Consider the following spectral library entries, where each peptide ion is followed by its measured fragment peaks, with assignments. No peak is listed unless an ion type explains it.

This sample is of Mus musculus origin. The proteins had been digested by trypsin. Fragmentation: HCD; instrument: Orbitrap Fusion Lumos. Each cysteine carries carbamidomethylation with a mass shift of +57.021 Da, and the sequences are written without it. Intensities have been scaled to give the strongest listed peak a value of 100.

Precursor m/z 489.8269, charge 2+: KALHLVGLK
MZ=129.102|INT=100 "y1-H2O"
MZ=850.551|INT=67 "y8"
MZ=147.112|INT=59 "y1"
MZ=666.431|INT=50 "y6"
MZ=779.515|INT=47 "y7"
MZ=130.085|INT=35 "y1-NH3"
MZ=529.371|INT=33 "y5"
MZ=416.287|INT=32 "y4"
MZ=317.219|INT=28 "y3"
MZ=251.150|INT=25 "LH internal"
MZ=832.539|INT=22 "b8"
MZ=719.457|INT=21 "b7"
MZ=322.187|INT=21 "ALH internal"
MZ=481.315|INT=18 "prec-NH3^2"
MZ=450.284|INT=18 "b4"
MZ=435.273|INT=17 "ALHL internal"
MZ=333.718|INT=17 "y6^2"
MZ=364.233|INT=16 "LHL internal"
MZ=563.367|INT=14 "b5"
MZ=183.113|INT=12 "b2-NH3"
MZ=390.261|INT=11 "y7^2"
MZ=425.779|INT=9 "y8^2"
MZ=662.434|INT=9 "b6"
Probability correct: 0.99

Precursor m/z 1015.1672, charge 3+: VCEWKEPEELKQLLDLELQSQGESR
MZ=1374.677|INT=100 "y12"
MZ=1261.604|INT=90 "y11"
MZ=1146.574|INT=72 "y10"
MZ=1487.751|INT=63 "y13"
MZ=904.452|INT=60 "y8"
MZ=1033.491|INT=57 "y9"
MZ=389.149|INT=50 "b3"
MZ=1615.812|INT=48 "y14"
MZ=832.375|INT=40 "b6"
MZ=663.306|INT=39 "y6"
MZ=778.885|INT=30 "b12^2"
MZ=175.118|INT=28 "y1"
MZ=260.108|INT=26 "b2"
MZ=1106.576|INT=24 "y19^2"
MZ=1598.777|INT=21 "y14-NH3"
MZ=1187.525|INT=20 "b9"
Probability correct: 0.90

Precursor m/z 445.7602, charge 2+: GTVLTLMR
MZ=633.375|INT=100 "y5"
MZ=520.292|INT=87 "y4"
MZ=732.443|INT=35 "y6"
MZ=240.134|INT=32 "b3-H2O"
MZ=419.245|INT=16 "y3"
MZ=175.119|INT=15 "y1"
MZ=289.134|INT=12 "y2-NH3"
MZ=615.365|INT=11 "y5-H2O"
MZ=185.165|INT=10 "VL-CO internal"
MZ=131.081|INT=9 "a2"
MZ=159.076|INT=9 "b2"
MZ=306.160|INT=7 "y2"
MZ=141.066|INT=6 "b2-H2O"
MZ=215.139|INT=5 "LT internal"
MZ=258.145|INT=5 "b3"
MZ=402.218|INT=5 "y3-NH3"
MZ=173.128|INT=4 "TV-CO internal"
MZ=310.213|INT=4 "LTL-H2O internal"
MZ=213.160|INT=4 "VL internal"
MZ=187.144|INT=3 "LT-CO internal"
MZ=503.266|INT=3 "y4-NH3"
MZ=616.351|INT=3 "y5-NH3"
MZ=714.432|INT=3 "y6-H2O"
MZ=158.092|INT=3 "y1-NH3"
MZ=502.282|INT=2 "y4-H2O"
MZ=357.721|INT=2 "y6-H2O^2"
MZ=308.188|INT=2 "y5-H2O^2"
MZ=314.208|INT=2 "TVL internal"
MZ=245.132|INT=1 "LM internal"
MZ=217.137|INT=1 "LM-CO internal"
MZ=201.123|INT=1 "TV internal"
MZ=197.129|INT=1 "LT-H2O internal"
MZ=328.222|INT=1 "LTL internal"
Probability correct: 0.99

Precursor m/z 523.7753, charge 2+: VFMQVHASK
MZ=129.101|INT=100 "y1-H2O"
MZ=800.399|INT=59 "y7"
MZ=120.080|INT=44 "Imm-F"
MZ=219.148|INT=44 "a2"
MZ=947.460|INT=27 "y8"
MZ=216.132|INT=25 "y2-H2O"
MZ=442.235|INT=20 "y4"
MZ=669.362|INT=19 "y6"
MZ=147.112|INT=18 "y1"
MZ=247.142|INT=16 "b2"
MZ=474.239|INT=16 "y8^2"
MZ=541.303|INT=15 "y5"
MZ=782.389|INT=14 "y7-H2O"
Probability correct: 0.99

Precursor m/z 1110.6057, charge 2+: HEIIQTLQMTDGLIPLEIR
MZ=267.108|INT=100 "b2"
MZ=627.385|INT=76 "y5"
MZ=910.574|INT=73 "y8"
MZ=380.194|INT=69 "b3"
MZ=362.183|INT=51 "b3-H2O"
MZ=1386.748|INT=38 "y12 iso1"
MZ=493.278|INT=34 "b4"
MZ=288.203|INT=30 "y2"
MZ=1258.694|INT=29 "y11 iso1"
MZ=1257.687|INT=24 "y11"
MZ=1385.751|INT=24 "y12"
MZ=239.114|INT=24 "a2"
MZ=1599.876|INT=23 "y14"
MZ=621.338|INT=22 "b5"
MZ=1127.651|INT=20 "y10 iso1"
MZ=1126.649|INT=20 "y10"
MZ=1498.835|INT=19 "y13"
MZ=1727.925|INT=18 "y15"
MZ=1368.711|INT=16 "y12-NH3"
MZ=1711.916|INT=16 "y15-NH3 iso1"
MZ=1102.100|INT=16 "prec-NH3^2"
MZ=704.374|INT=15 "b6-H2O"
MZ=249.098|INT=15 "b2-H2O"
MZ=175.118|INT=14 "y1"
MZ=722.385|INT=14 "b6"
MZ=1710.911|INT=13 "y15-NH3"
MZ=963.528|INT=12 "b8"
MZ=740.468|INT=12 "y6"
MZ=610.354|INT=12 "y5-NH3"
MZ=835.469|INT=11 "b7"
MZ=465.283|INT=11 "a4"
MZ=1025.598|INT=10 "y9"
Probability correct: 0.99